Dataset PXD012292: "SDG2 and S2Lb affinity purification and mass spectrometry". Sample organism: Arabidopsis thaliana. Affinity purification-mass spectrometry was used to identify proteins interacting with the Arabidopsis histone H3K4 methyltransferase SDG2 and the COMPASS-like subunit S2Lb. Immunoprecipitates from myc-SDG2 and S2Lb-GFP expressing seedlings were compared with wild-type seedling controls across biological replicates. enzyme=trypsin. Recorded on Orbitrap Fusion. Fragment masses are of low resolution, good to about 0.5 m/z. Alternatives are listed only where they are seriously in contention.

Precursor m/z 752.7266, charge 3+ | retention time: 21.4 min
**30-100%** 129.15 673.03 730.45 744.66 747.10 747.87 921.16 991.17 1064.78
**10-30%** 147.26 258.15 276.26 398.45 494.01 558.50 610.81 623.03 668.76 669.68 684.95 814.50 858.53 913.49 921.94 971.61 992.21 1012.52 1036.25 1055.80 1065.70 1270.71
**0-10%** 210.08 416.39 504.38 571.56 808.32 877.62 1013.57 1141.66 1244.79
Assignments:
y1: 147.26
y2: 276.26
y4: 504.38
y6: 730.45
y7: 858.53
y8^2+: 494.01
y9^2+: 558.50
y10: 1244.79
y10^2+: 623.03
y14^2+: 808.32
y16^2+: 921.16
y17^2+: 971.61
y18^2+: 1036.25
y19^2+: 1064.78
b4: 416.39
b8: 814.50
b9: 913.49
b10: 1012.52
b11: 1141.66
b11^2+: 571.56
b12: 1270.71
b18^2+: 991.17
y1-H2O: 129.15
y2-H2O: 258.15
b19^2+ or y19-H2O^2+: 1055.80
precursor-H2O^3+: 747.10
b10 13C: 1013.57
Peptide call: KGETPETAVVEEKKPEVEEK
Reliability: confident
Modifications: none
Protein: Plasma membrane-associated cation-binding protein 1 (PCAP1, Q96262)
Position in protein: 174-193
Observed mass: 2255.158 Da